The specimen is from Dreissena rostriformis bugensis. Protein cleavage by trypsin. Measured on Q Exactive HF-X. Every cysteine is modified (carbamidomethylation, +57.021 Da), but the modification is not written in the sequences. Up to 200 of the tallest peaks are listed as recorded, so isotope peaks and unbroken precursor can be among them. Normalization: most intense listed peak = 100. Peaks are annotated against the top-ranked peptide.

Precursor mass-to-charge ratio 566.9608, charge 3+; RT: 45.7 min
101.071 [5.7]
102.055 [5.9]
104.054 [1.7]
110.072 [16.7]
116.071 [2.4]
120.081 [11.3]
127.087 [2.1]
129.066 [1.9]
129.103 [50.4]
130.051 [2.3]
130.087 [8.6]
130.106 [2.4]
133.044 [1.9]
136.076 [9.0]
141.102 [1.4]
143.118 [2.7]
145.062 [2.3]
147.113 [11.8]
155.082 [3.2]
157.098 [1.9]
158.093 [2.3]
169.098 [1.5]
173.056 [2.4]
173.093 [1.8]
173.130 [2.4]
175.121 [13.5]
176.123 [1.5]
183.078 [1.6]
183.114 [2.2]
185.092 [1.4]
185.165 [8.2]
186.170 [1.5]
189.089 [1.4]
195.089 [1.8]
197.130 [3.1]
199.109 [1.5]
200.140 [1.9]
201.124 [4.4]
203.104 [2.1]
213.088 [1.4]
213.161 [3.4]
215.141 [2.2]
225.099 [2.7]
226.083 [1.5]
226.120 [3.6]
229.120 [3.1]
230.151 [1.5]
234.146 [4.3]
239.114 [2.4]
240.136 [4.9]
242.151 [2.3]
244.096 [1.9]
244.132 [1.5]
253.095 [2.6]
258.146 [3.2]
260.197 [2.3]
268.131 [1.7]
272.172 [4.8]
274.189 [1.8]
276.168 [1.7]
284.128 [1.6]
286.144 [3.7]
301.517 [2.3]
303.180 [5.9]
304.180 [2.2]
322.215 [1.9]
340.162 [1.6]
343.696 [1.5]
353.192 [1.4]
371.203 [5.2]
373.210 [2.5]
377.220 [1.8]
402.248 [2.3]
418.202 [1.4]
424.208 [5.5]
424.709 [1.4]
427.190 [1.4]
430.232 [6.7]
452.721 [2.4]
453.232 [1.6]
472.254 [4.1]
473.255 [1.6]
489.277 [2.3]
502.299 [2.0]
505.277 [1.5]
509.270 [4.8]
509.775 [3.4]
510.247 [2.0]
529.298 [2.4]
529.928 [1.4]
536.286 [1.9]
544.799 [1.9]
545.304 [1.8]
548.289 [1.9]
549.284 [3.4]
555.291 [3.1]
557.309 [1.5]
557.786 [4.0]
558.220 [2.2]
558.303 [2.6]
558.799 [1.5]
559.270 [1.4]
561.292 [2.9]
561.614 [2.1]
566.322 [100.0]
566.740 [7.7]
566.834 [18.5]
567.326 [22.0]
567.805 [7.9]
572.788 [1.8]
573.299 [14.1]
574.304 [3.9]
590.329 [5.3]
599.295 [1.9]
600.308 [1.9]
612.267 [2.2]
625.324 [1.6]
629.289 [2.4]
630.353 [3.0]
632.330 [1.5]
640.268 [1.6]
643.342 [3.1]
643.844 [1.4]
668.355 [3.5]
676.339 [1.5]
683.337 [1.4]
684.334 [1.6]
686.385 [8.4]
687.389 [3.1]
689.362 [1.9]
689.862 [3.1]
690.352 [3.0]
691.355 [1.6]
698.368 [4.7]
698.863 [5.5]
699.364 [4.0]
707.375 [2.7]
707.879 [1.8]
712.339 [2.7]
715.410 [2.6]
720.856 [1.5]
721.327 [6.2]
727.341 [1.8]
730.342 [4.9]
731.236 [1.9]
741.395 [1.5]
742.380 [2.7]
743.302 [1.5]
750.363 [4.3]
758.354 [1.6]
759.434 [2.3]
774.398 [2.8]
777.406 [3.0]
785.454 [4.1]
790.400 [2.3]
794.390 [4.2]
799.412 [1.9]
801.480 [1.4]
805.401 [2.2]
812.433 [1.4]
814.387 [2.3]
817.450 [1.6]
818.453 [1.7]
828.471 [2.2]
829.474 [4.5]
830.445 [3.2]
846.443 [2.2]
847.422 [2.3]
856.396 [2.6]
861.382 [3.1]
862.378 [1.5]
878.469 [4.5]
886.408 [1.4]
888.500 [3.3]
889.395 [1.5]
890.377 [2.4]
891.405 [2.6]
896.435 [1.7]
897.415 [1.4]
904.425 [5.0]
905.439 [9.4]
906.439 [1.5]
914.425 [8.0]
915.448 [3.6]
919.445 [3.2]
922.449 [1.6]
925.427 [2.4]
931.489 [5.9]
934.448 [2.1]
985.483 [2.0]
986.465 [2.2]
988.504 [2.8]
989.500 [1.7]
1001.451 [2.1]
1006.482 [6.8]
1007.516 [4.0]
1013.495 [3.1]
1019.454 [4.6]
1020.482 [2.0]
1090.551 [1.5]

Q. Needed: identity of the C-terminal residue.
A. K, lysine.

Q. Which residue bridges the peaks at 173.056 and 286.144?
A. That is a gap of 113.088, so it matches leucine or isoleucine (L/I) (residue mass 113.084).

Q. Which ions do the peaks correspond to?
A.
101.07  immonium Q
102.06  immonium E
110.07  immonium H
129.10  y1-H2O+
130.09  y1-NH3+
130.11  y1-H2O+ isotope
145.06  a2+
147.11  y1+
173.06  b2+
234.15  y2+
258.15  a3+
268.13  b3-H2O+
286.14  b3+
340.16  internal-TTH
343.70  y6++
353.19  y3-H2O+
371.20  y3+
472.25  y4+
473.26  y4+ isotope
555.29  y5-H2O+
561.29  parent-NH3+++
573.30  y5+
574.30  y5+ isotope
640.27  b6-NH3+
643.34  y11++
643.84  y11++ isotope
686.39  y6+
687.39  y6+ isotope
698.37  y12-H2O++
698.86  y12-NH3++
699.36  y12-NH3++ isotope
707.38  y12++
707.88  y12++ isotope
785.45  y7+
914.43  b8+
1013.50  b9+

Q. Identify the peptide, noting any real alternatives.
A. DGLQNEKEVITTHSK
Confidence: 99%
Apparently also in the isolation window: LKEEGHETFTVGPEK, 3+, precursor 567.62. Ions: y3+ 373.21, y4+ 430.23, y5+ 529.30, y6+ 630.35, y8+ 878.47